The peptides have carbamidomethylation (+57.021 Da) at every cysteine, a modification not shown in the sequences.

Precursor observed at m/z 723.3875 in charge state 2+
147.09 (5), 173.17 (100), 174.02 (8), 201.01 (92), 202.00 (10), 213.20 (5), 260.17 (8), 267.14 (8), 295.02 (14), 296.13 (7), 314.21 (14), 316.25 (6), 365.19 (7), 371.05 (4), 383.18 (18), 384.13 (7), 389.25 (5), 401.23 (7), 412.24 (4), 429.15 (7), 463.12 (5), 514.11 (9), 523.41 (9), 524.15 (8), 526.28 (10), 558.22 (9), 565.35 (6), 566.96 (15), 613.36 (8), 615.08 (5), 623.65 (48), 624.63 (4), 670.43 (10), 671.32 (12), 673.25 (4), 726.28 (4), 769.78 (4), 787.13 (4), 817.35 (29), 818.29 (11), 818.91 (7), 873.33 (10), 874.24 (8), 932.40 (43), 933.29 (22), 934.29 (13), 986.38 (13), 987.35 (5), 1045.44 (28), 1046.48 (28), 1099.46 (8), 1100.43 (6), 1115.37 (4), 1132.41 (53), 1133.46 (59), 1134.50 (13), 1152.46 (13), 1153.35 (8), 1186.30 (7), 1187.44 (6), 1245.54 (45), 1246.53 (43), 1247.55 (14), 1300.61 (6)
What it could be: {"TVLSLDFGSHEIK": "99%"}
Formula: C65H104N16O21
Monoisotopic mass: 1444.7562 Da
Explained intensity: 63%
Bond coverage: 11 of 12
From protein: Type IV pilus assembly protein PilM (HMPREF0389_00416, D6GS60)
Location: 44-56
Organism: Filifactor alocis
Observed mass: 1444.760 Da
Order not shown by the fragments: T1-V2
Interpreted peaks: 147.09 y1, 173.17 a2, 201.01 b2, 260.17 y2, 314.21 b3, 383.18 b4-H2O, 389.25 y3, 401.23 b4, 514.11 b5 or y9-H2O(2+), 523.41 y9(2+), 526.28 y4, 566.96 y10(2+), 613.36 y5, 623.65 y11(2+), 670.43 y6, 817.35 y7, 818.29 y7 isotope, 932.40 y8, 933.29 y8 isotope, 1045.44 y9, 1115.37 y10-NH3, 1132.41 y10, 1245.54 y11, 1246.53 y11 isotope

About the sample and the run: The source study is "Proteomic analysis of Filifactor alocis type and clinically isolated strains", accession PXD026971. Sample organism: Filifactor alocis. Recorded for this sample: material: cells; medium: fastidious anaerobe agar; time: 3 days; extract: tryptic digest (PreOmics iST). Peptides were produced with trypsin as the protease. Instrument = Orbitrap Fusion; fragmentation = HCD. The fragment scans are low resolution (about ±0.5 m/z).